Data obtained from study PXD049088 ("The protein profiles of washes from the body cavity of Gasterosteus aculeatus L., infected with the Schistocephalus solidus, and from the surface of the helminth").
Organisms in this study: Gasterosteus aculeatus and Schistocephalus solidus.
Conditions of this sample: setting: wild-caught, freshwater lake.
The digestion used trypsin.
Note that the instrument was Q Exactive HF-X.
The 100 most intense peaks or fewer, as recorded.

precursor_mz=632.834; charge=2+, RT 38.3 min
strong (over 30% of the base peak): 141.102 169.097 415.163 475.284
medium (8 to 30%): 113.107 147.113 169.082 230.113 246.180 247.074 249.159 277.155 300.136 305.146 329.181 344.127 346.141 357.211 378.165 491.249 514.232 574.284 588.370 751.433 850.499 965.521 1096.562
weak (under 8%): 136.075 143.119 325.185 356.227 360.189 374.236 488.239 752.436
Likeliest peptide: [+26.0157]-AAMDVYLTQVK, 90%
Mods: an acetaldehyde adduct on the N-terminus
Neutral mass: 1263.653 Da
Identified fragments:
imm(Y)	136.075
a2	141.102
y1	147.113
b2	169.097
internal-TQ	230.113
y2	246.180
internal-MD	247.074
internal-YL-CO	249.159
internal-YL	277.155
b3	300.136
internal-TQV	329.181
internal-MDV	346.141
y3-H2O	356.227
y3-NH3	357.211
y3	374.236
internal-DVY	378.165
b4	415.163
y4	475.284
internal-DVYL	491.249
b5	514.232
y5	588.370
y6	751.433
y6 13C	752.436
y7	850.499
y8	965.521
y9	1096.562